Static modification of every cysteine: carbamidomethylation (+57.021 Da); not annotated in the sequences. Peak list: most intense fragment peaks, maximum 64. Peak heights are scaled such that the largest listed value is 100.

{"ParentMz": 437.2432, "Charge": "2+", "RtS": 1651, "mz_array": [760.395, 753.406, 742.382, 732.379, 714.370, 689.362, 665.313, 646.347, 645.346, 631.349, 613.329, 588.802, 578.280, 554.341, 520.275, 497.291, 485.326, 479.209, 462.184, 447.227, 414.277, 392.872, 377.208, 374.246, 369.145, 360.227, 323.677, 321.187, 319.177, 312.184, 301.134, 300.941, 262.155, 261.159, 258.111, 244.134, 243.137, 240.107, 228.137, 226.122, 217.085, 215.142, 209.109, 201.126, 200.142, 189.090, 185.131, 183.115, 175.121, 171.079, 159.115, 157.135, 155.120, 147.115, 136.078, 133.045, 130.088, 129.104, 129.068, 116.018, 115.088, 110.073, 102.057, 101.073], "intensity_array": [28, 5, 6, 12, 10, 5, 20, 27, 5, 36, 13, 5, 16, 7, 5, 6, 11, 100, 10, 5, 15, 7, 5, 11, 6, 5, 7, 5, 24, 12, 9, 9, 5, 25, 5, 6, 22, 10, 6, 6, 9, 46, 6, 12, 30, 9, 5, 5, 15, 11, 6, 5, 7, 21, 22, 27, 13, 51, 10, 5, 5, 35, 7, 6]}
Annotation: 147.115 y1; 261.159 y2; 374.246 y3; 631.349 y5; 760.395 y6; 243.137 b2; 613.329 b5; 129.104 y1-H2O; 130.088 y1-NH3; 244.134 y2-NH3; 742.382 y6-H2O; 215.142 a2; 101.073 immonium Q; 102.057 immonium E
Possible identities:
- LEEQLNK: 0.99
Mods: none
Formula: C37H64N10O14
Cleavages seen: 5 of 6
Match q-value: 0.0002
Residues whose order the peaks leave open: E3-Q4
Another precursor seems to contribute: KTALACSVCGSR, charge 3, m/z 437.22; its peaks: 175.121 y1; 262.155 y2; 319.177 y3; 414.277 b4; 479.209 y4; 578.280 y5; 645.346 b6; 665.313 y6; 732.379 b7

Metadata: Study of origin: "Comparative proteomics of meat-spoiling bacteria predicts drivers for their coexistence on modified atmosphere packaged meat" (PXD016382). The sample: material: bacterial cells; medium: meat simulation medium; time: exponential growth phase. The digest was prepared with trypsin. Instrument and fragmentation method: Q Exactive HF-X, HCD.